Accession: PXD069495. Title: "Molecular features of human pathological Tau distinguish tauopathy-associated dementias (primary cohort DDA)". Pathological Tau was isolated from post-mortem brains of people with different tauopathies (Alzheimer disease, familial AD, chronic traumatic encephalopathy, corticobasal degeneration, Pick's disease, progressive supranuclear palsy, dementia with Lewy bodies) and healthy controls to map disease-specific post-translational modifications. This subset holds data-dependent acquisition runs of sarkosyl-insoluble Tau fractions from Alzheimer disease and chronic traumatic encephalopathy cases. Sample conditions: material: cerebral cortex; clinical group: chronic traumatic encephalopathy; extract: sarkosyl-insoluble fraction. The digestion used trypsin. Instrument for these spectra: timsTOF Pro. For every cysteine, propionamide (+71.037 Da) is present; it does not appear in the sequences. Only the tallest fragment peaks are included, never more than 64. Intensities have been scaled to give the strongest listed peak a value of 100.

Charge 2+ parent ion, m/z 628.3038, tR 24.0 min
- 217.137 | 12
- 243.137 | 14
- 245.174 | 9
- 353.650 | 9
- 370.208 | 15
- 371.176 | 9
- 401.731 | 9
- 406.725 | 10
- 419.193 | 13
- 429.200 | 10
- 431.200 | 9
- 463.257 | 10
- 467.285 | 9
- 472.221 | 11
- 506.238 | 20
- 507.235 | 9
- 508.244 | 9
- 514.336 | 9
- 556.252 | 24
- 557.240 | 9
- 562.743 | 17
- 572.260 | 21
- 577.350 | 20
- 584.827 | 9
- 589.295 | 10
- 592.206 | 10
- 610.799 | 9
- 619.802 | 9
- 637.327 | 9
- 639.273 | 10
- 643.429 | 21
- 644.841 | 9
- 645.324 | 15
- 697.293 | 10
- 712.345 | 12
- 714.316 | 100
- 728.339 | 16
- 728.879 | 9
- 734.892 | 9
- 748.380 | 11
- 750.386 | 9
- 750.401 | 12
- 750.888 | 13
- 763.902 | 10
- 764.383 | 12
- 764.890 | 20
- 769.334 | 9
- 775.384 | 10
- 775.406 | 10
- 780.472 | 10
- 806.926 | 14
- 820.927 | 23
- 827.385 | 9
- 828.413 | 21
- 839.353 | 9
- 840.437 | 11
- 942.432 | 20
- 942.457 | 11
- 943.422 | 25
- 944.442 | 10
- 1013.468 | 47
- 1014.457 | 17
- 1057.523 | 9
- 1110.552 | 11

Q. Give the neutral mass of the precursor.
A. In daltons, 1254.593, from (m/z − 1.00728) × 2.

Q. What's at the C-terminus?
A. Arginine [R].

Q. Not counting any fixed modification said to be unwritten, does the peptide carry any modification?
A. No, there is none to report.

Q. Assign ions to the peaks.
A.
419.193 → y3 +EDR
556.252 → y4 +H
714.316 → y6 +SA
827.385 → y7 +I
942.432 → y8 +D
1013.468 → y9 +A
507.235 → y9++
243.137 → b2 +LE
429.200 → b4 +AD
697.293 → y6-NH3
562.743 → y10-H2O++

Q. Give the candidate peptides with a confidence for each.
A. LEADISAHEDR
Assignment confidence: 0.99

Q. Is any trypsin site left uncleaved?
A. Missed cleavages: none.

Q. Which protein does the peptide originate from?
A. Spectrin alpha chain, non-erythrocytic 1 (SPTAN1, Q13813), residues 1703 to 1713.

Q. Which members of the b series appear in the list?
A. b2 and b4.

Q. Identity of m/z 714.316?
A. What appears at m/z 714.316 is y6, namely the last 6 residues (SAHEDR), charge 1+.